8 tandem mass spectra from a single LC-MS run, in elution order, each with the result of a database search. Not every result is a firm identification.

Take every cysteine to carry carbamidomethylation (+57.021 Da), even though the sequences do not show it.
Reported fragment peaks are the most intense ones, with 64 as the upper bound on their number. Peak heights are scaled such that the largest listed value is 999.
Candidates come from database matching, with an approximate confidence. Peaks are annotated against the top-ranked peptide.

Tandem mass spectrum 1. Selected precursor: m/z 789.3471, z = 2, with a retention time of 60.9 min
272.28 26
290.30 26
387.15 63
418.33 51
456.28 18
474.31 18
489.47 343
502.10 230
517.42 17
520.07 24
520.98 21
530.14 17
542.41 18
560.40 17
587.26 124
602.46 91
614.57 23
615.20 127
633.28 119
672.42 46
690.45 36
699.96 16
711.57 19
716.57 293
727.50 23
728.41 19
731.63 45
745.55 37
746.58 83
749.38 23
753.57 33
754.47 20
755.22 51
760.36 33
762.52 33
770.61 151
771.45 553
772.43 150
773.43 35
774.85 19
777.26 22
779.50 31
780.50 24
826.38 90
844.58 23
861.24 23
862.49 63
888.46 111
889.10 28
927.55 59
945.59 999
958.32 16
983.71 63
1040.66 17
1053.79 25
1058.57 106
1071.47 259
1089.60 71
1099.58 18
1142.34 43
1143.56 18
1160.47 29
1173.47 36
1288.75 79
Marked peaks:
m/z 418.33: y_3 +QDR
m/z 489.47: y_4 +A
m/z 602.46: y_5 +I
m/z 716.57: y_6 +N
m/z 888.46: y_8 +TA
m/z 945.59: y_9 +G
m/z 1058.57: y_10 +I
m/z 587.26: y_11++ +D
m/z 520.07: b_4
m/z 633.28: b_5 +I
m/z 690.45: b_6 +G
m/z 862.49: b_8 +TA
m/z 1089.60: b_10 +NI
m/z 1160.47: b_11 +A
m/z 770.61: y_7-NH3
m/z 927.55: y_9-H2O
m/z 387.15: b_3-H2O
m/z 502.10: b_4-H2O
m/z 615.20: b_5-H2O
m/z 672.42: b_6-H2O
m/z 844.58: b_8-H2O
m/z 1071.47: b_10-H2O
Putative peptide: ECDDIGTANIAQDR (confidence 99%)

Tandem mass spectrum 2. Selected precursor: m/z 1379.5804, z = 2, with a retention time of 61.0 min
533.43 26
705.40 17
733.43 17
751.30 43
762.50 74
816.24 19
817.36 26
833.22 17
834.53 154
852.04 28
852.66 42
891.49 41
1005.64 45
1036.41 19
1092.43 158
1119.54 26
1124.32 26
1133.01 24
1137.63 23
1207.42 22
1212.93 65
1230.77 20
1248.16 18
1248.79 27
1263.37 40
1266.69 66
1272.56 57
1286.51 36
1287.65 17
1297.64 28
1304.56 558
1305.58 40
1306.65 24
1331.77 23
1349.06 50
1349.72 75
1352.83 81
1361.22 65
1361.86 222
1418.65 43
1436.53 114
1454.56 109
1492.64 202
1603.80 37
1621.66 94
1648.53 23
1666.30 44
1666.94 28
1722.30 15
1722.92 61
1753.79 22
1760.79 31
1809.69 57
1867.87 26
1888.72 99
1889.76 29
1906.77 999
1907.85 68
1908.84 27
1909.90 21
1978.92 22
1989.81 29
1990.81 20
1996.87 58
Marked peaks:
m/z 1753.79: y_16
m/z 733.43: b_6
m/z 1005.64: b_9 +NAS
m/z 1119.54: b_11 +GG
m/z 1621.66: y_14-H2O
Putative peptide: M(ox)SIRNDNASGGYM(ox)QPDQSSNASMHK (confidence 30%); else MSIRNDNASGGYM(ox)QPDQSSNASM(ox)HK (confidence 10%); else M(ox)SIRNDNASGGYMQPDQSSNASM(ox)HK (confidence 10%)

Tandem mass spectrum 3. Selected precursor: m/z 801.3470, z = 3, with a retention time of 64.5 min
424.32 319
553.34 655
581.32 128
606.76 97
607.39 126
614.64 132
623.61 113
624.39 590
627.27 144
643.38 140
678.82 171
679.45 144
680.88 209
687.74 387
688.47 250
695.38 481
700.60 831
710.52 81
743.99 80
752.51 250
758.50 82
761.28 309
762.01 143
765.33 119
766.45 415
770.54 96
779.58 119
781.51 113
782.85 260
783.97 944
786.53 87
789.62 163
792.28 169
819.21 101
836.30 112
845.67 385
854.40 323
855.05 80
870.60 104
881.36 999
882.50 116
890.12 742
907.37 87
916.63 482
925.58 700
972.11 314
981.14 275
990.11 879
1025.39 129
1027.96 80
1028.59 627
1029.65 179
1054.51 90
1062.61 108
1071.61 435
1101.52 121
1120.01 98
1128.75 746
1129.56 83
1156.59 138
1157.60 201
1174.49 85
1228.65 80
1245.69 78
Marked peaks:
m/z 424.32: y_3 +YNK
m/z 553.34: y_4 +E
m/z 624.39: y_5 +A
m/z 695.38: y_6 +A
m/z 766.45: y_7 +A
m/z 881.36: y_8 +D
m/z 1028.59: y_9 +F
m/z 1157.60: y_10 +E
m/z 1228.65: y_11 +A
m/z 1101.52: y_20++
m/z 1174.49: b_11
m/z 1245.69: b_12 +A
m/z 623.61: b_12++
m/z 687.74: b_13++ +E
m/z 761.28: b_14++ +F
m/z 819.21: b_15++ +D
m/z 854.40: b_16++ +A
m/z 890.12: b_17++ +A
m/z 925.58: b_18++ +A
m/z 990.11: b_19++ +E
m/z 1071.61: b_20++ +Y
m/z 1128.75: b_21++ +N
m/z 607.39: y_5-NH3
m/z 678.82: b_13-H2O++
m/z 916.63: b_18-H2O++
m/z 981.14: b_19-H2O++
m/z 1062.61: b_20-H2O++
m/z 752.51: b_14-H2O++ or y_21-H2O+++
m/z 882.50: y_8 isotope
m/z 1029.65: y_9 isotope
Putative peptide: EAEEVDKNSGDAEFDAAAEYNK (confidence 99%)

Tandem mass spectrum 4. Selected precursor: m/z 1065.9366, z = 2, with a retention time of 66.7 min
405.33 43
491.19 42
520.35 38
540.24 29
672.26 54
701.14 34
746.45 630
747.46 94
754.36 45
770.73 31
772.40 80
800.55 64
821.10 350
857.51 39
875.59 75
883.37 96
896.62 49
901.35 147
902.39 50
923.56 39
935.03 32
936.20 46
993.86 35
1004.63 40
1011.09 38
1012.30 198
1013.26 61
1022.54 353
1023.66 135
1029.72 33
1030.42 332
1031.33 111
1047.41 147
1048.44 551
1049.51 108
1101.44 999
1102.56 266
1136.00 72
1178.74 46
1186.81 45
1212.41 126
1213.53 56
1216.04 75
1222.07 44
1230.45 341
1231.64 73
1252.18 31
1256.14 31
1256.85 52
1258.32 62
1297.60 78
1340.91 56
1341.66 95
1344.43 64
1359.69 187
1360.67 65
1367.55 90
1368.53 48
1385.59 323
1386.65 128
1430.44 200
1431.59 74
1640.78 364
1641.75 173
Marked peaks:
m/z 405.33: y_3 +DDR
m/z 520.35: y_4 +D
m/z 746.45: y_6 +PE
m/z 875.59: y_7 +E
m/z 1004.63: y_8 +E
m/z 1101.44: y_9 +P
m/z 1230.45: y_10 +E
m/z 1359.69: y_11 +E
m/z 1430.44: y_12 +A
m/z 1640.78: y_14 +PL
m/z 821.10: y_14++
m/z 936.20: y_16++ +TE
m/z 491.19: b_4
m/z 701.14: b_6 +PL
m/z 772.40: b_7 +A
m/z 901.35: b_8 +E
m/z 1030.42: b_9 +E
m/z 1385.59: b_12 +PEE
m/z 1212.41: y_10-H2O
m/z 1341.66: y_11-H2O
m/z 754.36: b_7-H2O
m/z 883.37: b_8-H2O
m/z 1012.30: b_9-H2O
m/z 1367.55: b_12-H2O
m/z 747.46: y_6 isotope
m/z 902.39: b_8 isotope
m/z 1013.26: b_9-H2O isotope
m/z 1031.33: b_9 isotope
m/z 1102.56: y_9 isotope
m/z 1231.64: y_10 isotope
m/z 1360.67: y_11 isotope
m/z 1368.53: b_12-H2O isotope
m/z 1386.65: b_12 isotope
m/z 1431.59: y_12 isotope
m/z 1641.75: y_14 isotope
Putative peptide: METEPLAEEPEEPEDDDR (confidence 99%)

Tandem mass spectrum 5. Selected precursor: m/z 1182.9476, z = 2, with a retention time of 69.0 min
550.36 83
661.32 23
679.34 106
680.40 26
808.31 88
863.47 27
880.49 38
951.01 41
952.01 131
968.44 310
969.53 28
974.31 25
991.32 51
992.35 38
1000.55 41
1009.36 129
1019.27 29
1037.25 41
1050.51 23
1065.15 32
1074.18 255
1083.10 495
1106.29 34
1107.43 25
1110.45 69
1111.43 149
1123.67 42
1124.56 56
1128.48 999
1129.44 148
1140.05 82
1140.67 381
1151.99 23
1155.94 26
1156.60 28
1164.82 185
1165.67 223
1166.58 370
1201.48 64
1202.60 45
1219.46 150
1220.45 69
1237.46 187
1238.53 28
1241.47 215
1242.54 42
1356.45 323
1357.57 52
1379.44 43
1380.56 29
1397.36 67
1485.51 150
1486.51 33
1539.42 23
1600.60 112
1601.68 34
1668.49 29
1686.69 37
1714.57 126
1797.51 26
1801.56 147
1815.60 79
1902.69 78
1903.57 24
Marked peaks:
m/z 550.36: y_4
m/z 679.34: y_5 +E
m/z 808.31: y_6 +E
m/z 968.44: y_7 +C
m/z 1128.48: y_8 +C
m/z 1241.47: y_9 +I
m/z 1356.45: y_10 +D
m/z 1485.51: y_11 +E
m/z 1600.60: y_12 +D
m/z 1714.57: y_13 +N
m/z 1801.56: y_14 +S
m/z 1902.69: y_15 +T
m/z 952.01: y_15++
m/z 1083.10: y_17++ +FD
m/z 880.49: b_8
m/z 1009.36: b_9 +E
m/z 1124.56: b_10 +D
m/z 1237.46: b_11 +I
m/z 1397.36: b_12 +C
m/z 1686.69: b_14 +CE
m/z 1815.60: b_15 +E
m/z 661.32: y_5-H2O
m/z 1110.45: y_8-H2O
m/z 1111.43: y_8-NH3
m/z 863.47: b_8-NH3
m/z 991.32: b_9-H2O
m/z 1106.29: b_10-H2O
m/z 1219.46: b_11-H2O
m/z 1379.44: b_12-H2O
m/z 1539.42: b_13-H2O
m/z 1668.49: b_14-H2O
m/z 1797.51: b_15-H2O
m/z 680.40: y_5 isotope
m/z 969.53: y_7 isotope
m/z 1129.44: y_8 isotope
m/z 1238.53: b_11 isotope
m/z 1242.54: y_9 isotope
m/z 1357.57: y_10 isotope
m/z 1486.51: y_11 isotope
m/z 1601.68: y_12 isotope
m/z 1903.57: y_15 isotope
Putative peptide: TVFDTSNDEDICCEECQDK (confidence 99%)

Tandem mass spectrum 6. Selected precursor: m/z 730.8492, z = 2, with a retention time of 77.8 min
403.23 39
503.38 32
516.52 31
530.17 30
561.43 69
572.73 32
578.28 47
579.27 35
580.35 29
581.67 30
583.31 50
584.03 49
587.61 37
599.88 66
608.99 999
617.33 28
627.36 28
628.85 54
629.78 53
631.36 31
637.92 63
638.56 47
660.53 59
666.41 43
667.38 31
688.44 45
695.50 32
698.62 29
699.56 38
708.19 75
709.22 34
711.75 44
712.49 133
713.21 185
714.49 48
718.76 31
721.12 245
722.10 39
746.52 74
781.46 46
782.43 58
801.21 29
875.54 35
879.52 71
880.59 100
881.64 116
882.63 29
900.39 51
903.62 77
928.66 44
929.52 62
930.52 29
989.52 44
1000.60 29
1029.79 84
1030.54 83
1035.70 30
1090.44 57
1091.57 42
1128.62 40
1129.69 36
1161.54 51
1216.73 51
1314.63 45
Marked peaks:
m/z 561.43: y_4
m/z 660.53: y_5 +V
m/z 903.62: y_8 +SGV
m/z 1216.73: y_11 +PSE
m/z 608.99: y_11++
m/z 1128.62: b_11
m/z 1314.63: b_12 +W
m/z 627.36: b_6-H2O
m/z 617.33: a_6
m/z 1129.69: b_11 isotope
Putative peptide: DEPSESGVVEVWK (confidence 99%)

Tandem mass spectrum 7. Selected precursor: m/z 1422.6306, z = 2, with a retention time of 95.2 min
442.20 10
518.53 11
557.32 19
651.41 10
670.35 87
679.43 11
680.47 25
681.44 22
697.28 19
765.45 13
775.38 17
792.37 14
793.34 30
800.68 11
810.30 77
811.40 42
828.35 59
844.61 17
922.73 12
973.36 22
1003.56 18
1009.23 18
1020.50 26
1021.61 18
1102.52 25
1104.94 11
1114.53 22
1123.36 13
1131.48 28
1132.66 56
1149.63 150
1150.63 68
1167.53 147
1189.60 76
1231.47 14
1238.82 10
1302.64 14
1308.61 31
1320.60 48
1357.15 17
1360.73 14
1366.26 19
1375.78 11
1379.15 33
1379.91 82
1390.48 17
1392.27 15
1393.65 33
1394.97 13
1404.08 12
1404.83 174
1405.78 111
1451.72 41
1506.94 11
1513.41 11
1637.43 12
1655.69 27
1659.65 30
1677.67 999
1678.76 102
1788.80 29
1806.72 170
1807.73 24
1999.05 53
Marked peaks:
m/z 973.36: y_9
m/z 1102.52: y_10 +E
m/z 1189.60: y_11 +S
m/z 1320.60: y_12 +M
m/z 1451.72: y_13 +M
m/z 1677.67: y_15 +PE
m/z 1806.72: y_16 +E
m/z 670.35: b_6
m/z 828.35: b_8 +GT
m/z 1167.53: b_11 +PLE
m/z 1393.65: b_13 +PE
m/z 1655.69: b_15 +MM
m/z 1659.65: y_15-H2O
m/z 1788.80: y_16-H2O
m/z 1308.61: y_24-H2O++
m/z 810.30: b_8-H2O
m/z 1020.50: b_10-H2O
m/z 1149.63: b_11-H2O
m/z 1678.76: y_15 isotope
m/z 1807.73: y_16 isotope
Putative peptide: LPTNEDGTPLEPEMMSEEYYAAASAK (confidence 99%)

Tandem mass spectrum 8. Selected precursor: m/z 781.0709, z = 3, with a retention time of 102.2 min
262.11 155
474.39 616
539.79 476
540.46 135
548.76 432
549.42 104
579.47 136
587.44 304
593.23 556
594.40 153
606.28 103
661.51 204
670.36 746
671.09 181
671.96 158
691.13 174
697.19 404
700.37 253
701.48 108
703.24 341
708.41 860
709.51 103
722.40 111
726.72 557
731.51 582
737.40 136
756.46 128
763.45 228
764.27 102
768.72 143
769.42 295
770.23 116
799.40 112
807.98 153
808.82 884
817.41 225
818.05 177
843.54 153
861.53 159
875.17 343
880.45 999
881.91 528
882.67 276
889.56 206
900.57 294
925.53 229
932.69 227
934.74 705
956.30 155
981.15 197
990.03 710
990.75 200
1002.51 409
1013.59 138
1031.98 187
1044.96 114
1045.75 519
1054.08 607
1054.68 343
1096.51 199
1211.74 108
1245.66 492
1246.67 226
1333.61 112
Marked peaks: nothing assigned
Putative peptide: none found

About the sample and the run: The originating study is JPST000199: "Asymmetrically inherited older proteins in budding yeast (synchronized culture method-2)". Organism(s): Saccharomyces cerevisiae. Sample conditions: run type: fraction series; material: mother cells; time: one synchronized cell cycle from virgin G1 cells; fraction: 1. The digestion used trypsin. Instrument of acquisition: LTQ Orbitrap. The fragment scans are low resolution (about ±0.5 m/z).